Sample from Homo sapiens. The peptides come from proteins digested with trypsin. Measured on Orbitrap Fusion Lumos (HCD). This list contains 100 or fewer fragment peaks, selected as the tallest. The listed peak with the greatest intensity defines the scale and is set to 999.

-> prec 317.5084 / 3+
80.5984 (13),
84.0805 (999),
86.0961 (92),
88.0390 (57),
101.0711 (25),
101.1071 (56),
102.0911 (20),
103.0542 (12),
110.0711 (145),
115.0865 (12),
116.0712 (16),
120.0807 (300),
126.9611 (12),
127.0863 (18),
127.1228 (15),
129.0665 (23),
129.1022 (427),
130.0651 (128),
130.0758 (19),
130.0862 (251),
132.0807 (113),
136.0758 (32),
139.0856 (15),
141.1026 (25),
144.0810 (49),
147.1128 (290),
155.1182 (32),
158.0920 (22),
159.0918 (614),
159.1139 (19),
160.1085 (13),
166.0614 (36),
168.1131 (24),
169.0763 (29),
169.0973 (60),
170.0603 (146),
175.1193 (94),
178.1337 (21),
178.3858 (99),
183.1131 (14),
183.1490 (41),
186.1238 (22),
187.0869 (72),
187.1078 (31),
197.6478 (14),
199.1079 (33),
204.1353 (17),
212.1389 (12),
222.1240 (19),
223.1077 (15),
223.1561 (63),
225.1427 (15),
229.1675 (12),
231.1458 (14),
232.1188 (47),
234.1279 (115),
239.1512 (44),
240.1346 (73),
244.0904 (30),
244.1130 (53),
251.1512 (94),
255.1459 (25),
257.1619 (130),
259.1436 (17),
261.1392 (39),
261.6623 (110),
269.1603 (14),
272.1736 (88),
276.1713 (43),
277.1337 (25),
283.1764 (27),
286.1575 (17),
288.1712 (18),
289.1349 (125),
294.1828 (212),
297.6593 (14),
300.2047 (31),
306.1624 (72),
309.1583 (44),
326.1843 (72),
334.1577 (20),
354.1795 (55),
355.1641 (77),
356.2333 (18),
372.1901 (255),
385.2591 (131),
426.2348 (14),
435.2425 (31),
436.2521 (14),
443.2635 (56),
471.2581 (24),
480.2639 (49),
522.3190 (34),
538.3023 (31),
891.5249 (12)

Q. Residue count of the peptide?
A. The peptide is 8 residues long.

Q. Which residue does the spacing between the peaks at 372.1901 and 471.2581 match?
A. For a gap of 99.0680, the match is valine (V), with residue mass 99.0684.

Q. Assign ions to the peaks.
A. imm(K-NH3) at 84.08 | imm(D) at 88.04 | a1 at 101.11 | b3-H2O 2+ at 120.08 | y1-H2O at 129.10 | y1-NH3 at 130.09 | y1 at 147.11 | imm(W) at 159.09 | b2-H2O at 168.11 | b2-NH3 at 169.10 | b2 at 186.12 | a3 at 229.17 | y3-NH3 2+ at 232.12 | b3-H2O at 239.15 | b3-NH3 at 240.13 | b3 at 257.16 | y2-H2O at 276.17 | y2 at 294.18 | b4-H2O at 354.18 | b4-NH3 at 355.16 | b4 at 372.19 | a5 at 443.26 | b5 at 471.26 | y3 at 480.26

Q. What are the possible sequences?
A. KGADVWFK (prob. 0.99)